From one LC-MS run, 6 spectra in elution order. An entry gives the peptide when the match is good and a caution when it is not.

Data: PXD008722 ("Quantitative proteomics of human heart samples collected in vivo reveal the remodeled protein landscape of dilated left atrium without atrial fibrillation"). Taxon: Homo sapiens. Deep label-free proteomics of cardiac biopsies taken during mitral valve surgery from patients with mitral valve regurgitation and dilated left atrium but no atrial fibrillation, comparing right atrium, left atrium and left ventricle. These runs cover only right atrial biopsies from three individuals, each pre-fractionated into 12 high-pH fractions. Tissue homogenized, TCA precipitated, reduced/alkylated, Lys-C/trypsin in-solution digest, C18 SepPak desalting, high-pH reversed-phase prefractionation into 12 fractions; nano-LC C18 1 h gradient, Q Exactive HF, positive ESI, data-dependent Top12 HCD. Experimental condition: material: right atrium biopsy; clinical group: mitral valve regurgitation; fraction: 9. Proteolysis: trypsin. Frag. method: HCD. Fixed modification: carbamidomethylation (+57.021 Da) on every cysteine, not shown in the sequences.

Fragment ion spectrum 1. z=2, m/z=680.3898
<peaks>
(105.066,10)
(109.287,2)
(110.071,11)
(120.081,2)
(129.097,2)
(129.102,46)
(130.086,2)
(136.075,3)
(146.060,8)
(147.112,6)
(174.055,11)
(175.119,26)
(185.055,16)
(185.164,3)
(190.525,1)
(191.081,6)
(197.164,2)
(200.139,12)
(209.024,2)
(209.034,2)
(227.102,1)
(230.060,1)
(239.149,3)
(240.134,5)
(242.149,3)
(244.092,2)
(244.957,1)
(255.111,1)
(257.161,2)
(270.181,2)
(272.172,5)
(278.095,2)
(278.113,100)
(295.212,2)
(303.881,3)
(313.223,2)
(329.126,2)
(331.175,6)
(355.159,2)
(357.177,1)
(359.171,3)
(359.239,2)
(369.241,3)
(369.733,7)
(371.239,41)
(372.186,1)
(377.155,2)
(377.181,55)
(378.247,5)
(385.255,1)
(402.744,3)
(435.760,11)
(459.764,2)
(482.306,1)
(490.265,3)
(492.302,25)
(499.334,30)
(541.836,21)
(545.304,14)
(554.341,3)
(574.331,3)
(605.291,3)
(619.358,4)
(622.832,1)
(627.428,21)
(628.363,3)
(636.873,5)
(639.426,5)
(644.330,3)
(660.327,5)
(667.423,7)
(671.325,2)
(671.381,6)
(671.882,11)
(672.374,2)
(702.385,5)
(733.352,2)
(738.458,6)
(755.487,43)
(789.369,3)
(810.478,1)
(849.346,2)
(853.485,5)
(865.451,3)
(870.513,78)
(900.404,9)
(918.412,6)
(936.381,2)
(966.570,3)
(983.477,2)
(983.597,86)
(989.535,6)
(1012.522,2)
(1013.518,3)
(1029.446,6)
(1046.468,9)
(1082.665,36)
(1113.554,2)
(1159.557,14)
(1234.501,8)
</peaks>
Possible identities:
- SW[Trp->Kynurenin]VIDQKKPVR	probable, 90%
Modified residues: oxidation to kynurenine on W2 | Chemical formula: C61H102N18O17 | Mass error: -1.5 ppm | Species: Homo sapiens | Observed mass: 1358.765 Da
Peak labels:
- 175.119: y1
- 244.092: internal DQ
- 257.161: y2-NH3
- 278.113: b2
- 357.177: internal IDQ
- 359.171: b3-H2O
- 369.733: y6-NH3^2
- 371.239: y3
- 372.186: internal DQK
- 377.181: b3
- 378.247: y6^2
- 385.255: internal QKK
- 435.760: y7^2
- 482.306: y4-NH3
- 490.265: b4
- 492.302: y8^2
- 499.334: y4
- 541.836: y9^2
- 605.291: b5
- 627.428: y5
- 628.363: y10-NH3^2
- 636.873: y10^2
- 671.381: prec-H2O^2
- 671.882: prec-NH3^2
- 733.352: b6
- 738.458: y6-NH3
- 755.487: y6
- 853.485: y7-NH3
- 870.513: y7
- 966.570: y8-NH3
- 983.597: y8
- 989.535: b8
- 1082.665: y9

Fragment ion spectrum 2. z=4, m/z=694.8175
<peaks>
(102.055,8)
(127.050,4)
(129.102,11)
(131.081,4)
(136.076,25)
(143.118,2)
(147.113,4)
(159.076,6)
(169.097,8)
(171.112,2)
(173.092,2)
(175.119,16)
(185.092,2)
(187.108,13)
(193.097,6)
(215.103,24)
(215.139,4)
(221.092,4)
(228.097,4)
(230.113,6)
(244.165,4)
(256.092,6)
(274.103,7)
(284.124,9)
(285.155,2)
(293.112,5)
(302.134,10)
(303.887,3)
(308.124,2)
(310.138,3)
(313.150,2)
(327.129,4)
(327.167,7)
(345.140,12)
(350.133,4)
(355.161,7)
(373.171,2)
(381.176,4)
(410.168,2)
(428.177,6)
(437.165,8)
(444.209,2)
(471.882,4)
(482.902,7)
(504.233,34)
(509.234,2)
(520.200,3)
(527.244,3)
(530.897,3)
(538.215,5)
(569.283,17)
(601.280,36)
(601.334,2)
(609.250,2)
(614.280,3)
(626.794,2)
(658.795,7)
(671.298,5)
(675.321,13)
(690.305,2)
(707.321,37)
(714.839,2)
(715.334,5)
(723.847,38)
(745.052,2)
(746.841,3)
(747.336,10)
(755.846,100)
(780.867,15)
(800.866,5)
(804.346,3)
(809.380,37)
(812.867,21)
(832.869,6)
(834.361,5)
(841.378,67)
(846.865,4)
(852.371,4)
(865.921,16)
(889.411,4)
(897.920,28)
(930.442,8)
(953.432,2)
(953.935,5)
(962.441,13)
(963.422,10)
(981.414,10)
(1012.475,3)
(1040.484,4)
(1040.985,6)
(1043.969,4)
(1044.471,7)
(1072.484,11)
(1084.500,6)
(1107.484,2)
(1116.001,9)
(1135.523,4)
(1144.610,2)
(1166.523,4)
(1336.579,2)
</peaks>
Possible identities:
- VDSAATSGYEIGNPPDYRGQSCM[Oxidation]KR isolated at M+1	confident, 99%
Modified residues: oxidation on M23 | Chemical formula: C114H179N35O42S2 | Species: Homo sapiens | Observed mass: 2775.241 Da (M+1 peak)
Peak labels:
- 102.055: Imm-E
- 131.081: internal SA-CO
- 136.076: Imm-Y
- 143.118: internal IG-CO
- 159.076: internal SA
- 171.112: internal IG
- 173.092: internal AT
- 175.119: y1
- 187.108: a2
- 193.097: internal GY-CO
- 215.103: b2
- 221.092: internal GY
- 230.113: internal SAA
- 256.092: internal DSA-H2O
- 274.103: internal DSA
- 284.124: b3-H2O
- 285.155: internal IGN
- 293.112: internal YE
- 302.134: b3
- 308.124: internal SGY
- 310.138: internal PPD
- 345.140: internal DSAA
- 350.133: internal GYE
- 355.161: b4-H2O
- 373.171: b4
- 437.165: internal SGYE
- 444.209: b5
- 471.882: y11^3
- 504.233: y12^3
- 527.244: b6-H2O
- 569.283: y9-CH4SO^2
- 601.280: y9^2
- 614.280: b7-H2O
- 626.794: y10-CH4SO^2
- 658.795: y10^2
- 671.298: b8-H2O
- 675.321: y11-CH4SO^2
- 690.305: prec-NH3^4
- 707.321: y11^2
- 723.847: y12-CH4SO^2
- 746.841: y12-H2O^2
- 747.336: y12-NH3^2
- 755.846: y12^2
- 780.867: y13-CH4SO^2
- 809.380: y14-CH4SO^2
- 812.867: y13^2
- 832.869: y14-NH3^2
- 834.361: b9-H2O
- 841.378: y14^2
- 852.371: b9
- 865.921: y15-CH4SO^2
- 889.411: y15-NH3^2
- 897.920: y15^2
- 930.442: y16-CH4SO^2
- 953.432: y16-H2O^2
- 953.935: y16-NH3^2
- 962.441: y16^2
- 981.414: b10
- 1040.484: y18-CH4SO^2
- 1040.985: y18-CH4SO^2 13C
- 1043.969: y17^2
- 1044.471: y17^2 13C
- 1072.484: y18^2
- 1107.484: y19-NH3^2
- 1116.001: y19^2
- 1166.523: y20^2

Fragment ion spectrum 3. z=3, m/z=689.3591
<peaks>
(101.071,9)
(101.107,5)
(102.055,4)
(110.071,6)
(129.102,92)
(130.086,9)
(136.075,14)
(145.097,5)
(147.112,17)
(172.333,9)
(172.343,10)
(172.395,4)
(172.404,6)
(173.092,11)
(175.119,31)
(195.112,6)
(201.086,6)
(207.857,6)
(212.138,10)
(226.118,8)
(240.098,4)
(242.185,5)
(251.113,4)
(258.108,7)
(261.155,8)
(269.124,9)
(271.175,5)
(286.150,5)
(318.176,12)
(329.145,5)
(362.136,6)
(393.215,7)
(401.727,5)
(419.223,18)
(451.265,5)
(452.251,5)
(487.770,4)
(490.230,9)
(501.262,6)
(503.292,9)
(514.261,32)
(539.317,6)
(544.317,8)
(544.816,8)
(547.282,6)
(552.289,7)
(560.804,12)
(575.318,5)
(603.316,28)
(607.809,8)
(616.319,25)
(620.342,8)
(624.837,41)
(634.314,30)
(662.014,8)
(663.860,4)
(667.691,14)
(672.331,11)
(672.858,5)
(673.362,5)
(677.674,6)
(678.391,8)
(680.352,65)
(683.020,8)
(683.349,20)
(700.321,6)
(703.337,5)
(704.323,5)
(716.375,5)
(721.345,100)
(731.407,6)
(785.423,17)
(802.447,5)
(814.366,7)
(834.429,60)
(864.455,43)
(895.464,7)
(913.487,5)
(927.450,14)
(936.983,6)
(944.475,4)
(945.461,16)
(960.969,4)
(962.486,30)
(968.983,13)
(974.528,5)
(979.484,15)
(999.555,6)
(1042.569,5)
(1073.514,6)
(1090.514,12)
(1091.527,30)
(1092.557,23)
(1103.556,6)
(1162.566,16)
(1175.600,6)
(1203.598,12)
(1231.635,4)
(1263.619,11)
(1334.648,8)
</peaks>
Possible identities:
- KM[Oxidation]DVLKATAEQISSQTGNK isolated at M+1	confident, 99%
Modified residues: oxidation on M2 | Chemical formula: C85H149N25O32S | Species: Homo sapiens | Observed mass: 2065.055 Da (M+1 peak)
Peak labels:
- 101.071: Imm-Q
- 101.107: a1
- 102.055: Imm-E
- 129.102: y1-H2O
- 130.086: y1-NH3
- 145.097: internal AT-CO
- 147.112: y1
- 173.092: internal AT
- 201.086: internal AE
- 212.138: b2-CH4SO
- 240.098: internal EQ-H2O
- 242.185: internal LK
- 258.108: internal EQ
- 261.155: y2
- 318.176: y3
- 329.145: internal AEQ
- 362.136: internal M[Oxidation]DV
- 393.215: b7-NH3^2
- 401.727: b7^2
- 419.223: y4
- 452.251: b8^2
- 487.770: b9^2
- 490.230: b4
- 539.317: b5-CH4SO
- 547.282: y5
- 552.289: b10^2
- 575.318: a5
- 603.316: b5
- 607.809: b11-NH3^2
- 616.319: b11^2
- 634.314: y6
- 663.860: b12-H2O^2
- 667.691: prec-CH4SO^3
- 672.858: b12^2
- 673.362: b12^2 13C
- 683.020: prec-H2O^3
- 683.349: prec-NH3^3
- 703.337: y7-H2O
- 704.323: y7-NH3
- 716.375: b13^2
- 721.345: y7
- 731.407: b6
- 785.423: b7-NH3
- 802.447: b7
- 834.429: y8
- 895.464: y17^2
- 936.983: y18-CH4SO^2
- 944.475: y9-H2O
- 945.461: y9-NH3
- 962.486: y9
- 968.983: y18^2
- 974.528: b9
- 1073.514: y10-H2O
- 1091.527: y10
- 1162.566: y11
- 1231.635: b11
- 1263.619: y12
- 1334.648: y13

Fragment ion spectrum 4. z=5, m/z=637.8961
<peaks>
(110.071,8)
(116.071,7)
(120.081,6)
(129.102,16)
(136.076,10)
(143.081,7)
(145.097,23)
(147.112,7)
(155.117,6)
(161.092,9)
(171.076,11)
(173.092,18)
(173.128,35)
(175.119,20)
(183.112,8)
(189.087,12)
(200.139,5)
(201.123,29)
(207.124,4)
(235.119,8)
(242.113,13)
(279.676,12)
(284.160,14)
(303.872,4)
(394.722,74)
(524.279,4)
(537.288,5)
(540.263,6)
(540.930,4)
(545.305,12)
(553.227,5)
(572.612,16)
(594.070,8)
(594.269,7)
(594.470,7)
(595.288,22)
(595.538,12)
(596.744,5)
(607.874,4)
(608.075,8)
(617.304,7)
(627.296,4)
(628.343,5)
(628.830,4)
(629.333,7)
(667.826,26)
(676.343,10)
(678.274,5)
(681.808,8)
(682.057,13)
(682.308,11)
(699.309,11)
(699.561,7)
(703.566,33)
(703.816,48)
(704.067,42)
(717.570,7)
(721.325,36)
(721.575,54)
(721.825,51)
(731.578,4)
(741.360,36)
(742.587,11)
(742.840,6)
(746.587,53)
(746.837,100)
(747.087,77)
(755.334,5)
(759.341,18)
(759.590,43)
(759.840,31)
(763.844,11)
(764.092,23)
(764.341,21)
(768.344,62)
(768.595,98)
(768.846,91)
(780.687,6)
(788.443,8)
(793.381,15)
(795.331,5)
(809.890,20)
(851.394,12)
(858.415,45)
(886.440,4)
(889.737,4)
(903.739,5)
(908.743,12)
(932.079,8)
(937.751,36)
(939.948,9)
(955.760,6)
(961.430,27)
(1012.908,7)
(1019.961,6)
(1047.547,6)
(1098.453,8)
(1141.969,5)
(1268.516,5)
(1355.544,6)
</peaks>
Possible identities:
- ISTASGDGRHYCYPHFTCAVDTENIRR isolated at M+2	confident, 99%
Modified residues: only the fixed ones | Chemical formula: C134H203N43O44S2 | Species: Homo sapiens | Observed mass: 3184.444 Da (M+2 peak)
Peak labels:
- 110.071: Imm-H
- 120.081: Imm-F
- 136.076: Imm-Y
- 173.128: a2
- 175.119: y1
- 183.112: b2-H2O
- 201.123: b2
- 279.676: y4^2
- 284.160: b3-H2O
- 394.722: y6^2
- 537.288: y9^2
- 540.263: y13^3
- 572.612: y14^3
- 617.304: y10^2
- 667.826: y11^2
- 741.360: y12^2
- 788.443: y6
- 809.890: y13^2
- 851.394: y20^3
- 858.415: y14^2
- 886.440: y7-NH3
- 889.737: y21^3
- 908.743: y22^3
- 937.751: y23^3
- 939.948: y15^2
- 961.430: y24^3
- 1019.961: y16^2

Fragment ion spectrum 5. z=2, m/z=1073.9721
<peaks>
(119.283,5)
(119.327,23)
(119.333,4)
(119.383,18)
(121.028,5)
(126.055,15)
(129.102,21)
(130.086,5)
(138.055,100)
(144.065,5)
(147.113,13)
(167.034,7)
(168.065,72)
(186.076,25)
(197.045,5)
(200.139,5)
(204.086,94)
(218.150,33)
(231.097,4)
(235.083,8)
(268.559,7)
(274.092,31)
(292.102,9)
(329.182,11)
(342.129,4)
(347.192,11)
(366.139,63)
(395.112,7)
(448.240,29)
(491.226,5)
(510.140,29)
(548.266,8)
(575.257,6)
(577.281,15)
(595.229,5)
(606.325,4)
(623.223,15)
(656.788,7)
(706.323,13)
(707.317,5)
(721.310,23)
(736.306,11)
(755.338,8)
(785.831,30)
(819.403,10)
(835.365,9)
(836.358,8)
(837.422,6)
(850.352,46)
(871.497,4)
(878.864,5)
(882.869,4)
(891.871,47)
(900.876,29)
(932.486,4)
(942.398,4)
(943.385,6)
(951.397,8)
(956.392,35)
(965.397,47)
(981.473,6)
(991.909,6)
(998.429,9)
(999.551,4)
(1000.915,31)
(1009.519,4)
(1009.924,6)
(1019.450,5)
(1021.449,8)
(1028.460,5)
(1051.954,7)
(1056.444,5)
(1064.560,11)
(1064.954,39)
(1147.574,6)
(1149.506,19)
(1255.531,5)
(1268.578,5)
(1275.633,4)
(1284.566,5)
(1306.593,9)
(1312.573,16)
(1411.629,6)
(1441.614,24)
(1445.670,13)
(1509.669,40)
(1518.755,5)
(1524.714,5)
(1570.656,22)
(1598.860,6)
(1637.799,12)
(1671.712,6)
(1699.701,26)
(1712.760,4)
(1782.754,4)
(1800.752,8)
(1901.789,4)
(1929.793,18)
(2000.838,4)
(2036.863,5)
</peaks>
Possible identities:
- HD[Dehydrated]CDLLREQYEEETEAK	likely, 75%
- HDCD[Dehydrated]LLREQYEEETEAK	unlikely, 15%
Localization is not certain.
Observed mass: 2145.930 Da
Peak labels, assuming the first:
- 129.102: y1-H2O
- 130.086: y1-NH3
- 147.113: y1
- 200.139: y2-H2O
- 218.150: y2
- 231.097: internal ET
- 235.083: b2
- 329.182: y3-H2O
- 347.192: y3
- 395.112: b3
- 448.240: y4
- 510.140: b4
- 575.257: b9^2
- 577.281: y5
- 595.229: a5
- 623.223: b5
- 656.788: b10^2
- 706.323: y6
- 721.310: b11^2
- 736.306: b6
- 785.831: b12^2
- 819.403: y13^2
- 835.365: y7
- 850.352: b13^2
- 891.871: b14-H2O^2
- 900.876: b14^2
- 956.392: b15-H2O^2
- 965.397: b15^2
- 991.909: b16-H2O^2
- 998.429: y8
- 1000.915: b16^2
- 1021.449: b8
- 1064.954: prec-H2O^2
- 1149.506: b9
- 1255.531: y10
- 1312.573: b10
- 1411.629: y11
- 1441.614: b11
- 1524.714: y12
- 1570.656: b12
- 1637.799: y13
- 1671.712: a13
- 1699.701: b13
- 1800.752: b14
- 1901.789: a15
- 1929.793: b15
- 2000.838: b16

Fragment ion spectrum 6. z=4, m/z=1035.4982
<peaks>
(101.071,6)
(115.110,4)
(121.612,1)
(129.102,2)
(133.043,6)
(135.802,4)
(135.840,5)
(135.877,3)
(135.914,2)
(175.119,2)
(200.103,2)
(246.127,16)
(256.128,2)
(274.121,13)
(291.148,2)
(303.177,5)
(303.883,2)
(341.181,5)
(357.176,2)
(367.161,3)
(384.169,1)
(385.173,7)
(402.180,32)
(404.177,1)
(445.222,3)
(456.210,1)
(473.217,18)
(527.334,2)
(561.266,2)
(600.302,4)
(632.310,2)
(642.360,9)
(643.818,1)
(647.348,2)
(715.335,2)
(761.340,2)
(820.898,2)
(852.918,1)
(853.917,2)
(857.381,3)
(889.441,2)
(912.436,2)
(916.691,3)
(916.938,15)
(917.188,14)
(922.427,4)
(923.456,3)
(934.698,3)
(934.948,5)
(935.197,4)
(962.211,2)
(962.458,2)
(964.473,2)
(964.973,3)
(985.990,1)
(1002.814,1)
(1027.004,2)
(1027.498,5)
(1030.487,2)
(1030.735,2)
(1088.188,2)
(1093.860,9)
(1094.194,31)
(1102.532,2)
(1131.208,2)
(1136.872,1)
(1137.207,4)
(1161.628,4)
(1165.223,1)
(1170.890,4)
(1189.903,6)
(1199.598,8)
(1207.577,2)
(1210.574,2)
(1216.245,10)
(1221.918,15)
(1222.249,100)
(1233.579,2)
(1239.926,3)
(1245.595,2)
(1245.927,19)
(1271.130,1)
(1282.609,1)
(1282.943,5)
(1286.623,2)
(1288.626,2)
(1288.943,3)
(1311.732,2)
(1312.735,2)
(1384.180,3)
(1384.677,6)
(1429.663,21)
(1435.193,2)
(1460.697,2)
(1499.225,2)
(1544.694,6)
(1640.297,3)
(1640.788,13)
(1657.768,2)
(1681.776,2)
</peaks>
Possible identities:
- CLQAPGTEPGEQTPEGARELSPLQESSSPGGVKAEEEQR isolated at M+3	likely, 80%
- CLQAPGTEPGEQ[Deamidated]TPEGARELSPLQESSSPGGVKAEEEQR isolated at M+2	unlikely, 10%
- anything else	unlikely, 10%
Either deamidation, or the instrument picked a heavier isotope.
Species: Homo sapiens | Observed mass: 4137.964 Da (M+3 peak)
Peak labels, assuming the first:
- 101.071: Imm-Q
- 133.043: a1
- 175.119: y1
- 246.127: a2
- 256.128: internal PGT
- 274.121: b2
- 303.177: y2
- 384.169: b3-H2O
- 385.173: internal PGTE
- 402.180: b3
- 445.222: y7^2
- 456.210: internal EQTP
- 473.217: b4
- 561.266: y4
- 600.302: y11^2
- 643.818: y12^2
- 761.340: y6
- 857.381: b8
- 889.441: y7
- 964.473: y18^2
- 964.973: y18^2 13C
- 1030.487: prec-NH3^4
- 1030.735: prec-NH3^4 13C
- 1093.860: y31^3
- 1094.194: y31^3 13C
- 1136.872: y32^3
- 1137.207: y32^3 13C
- 1199.598: y11
- 1221.918: y35^3
- 1222.249: y35^3 13C
- 1245.595: y36^3
- 1245.927: y36^3 13C
- 1271.130: y24^2
- 1286.623: y12
- 1384.180: y26^2
- 1384.677: y26^2 13C
- 1460.697: y14
- 1640.297: y31^2
- 1640.788: y31^2 13C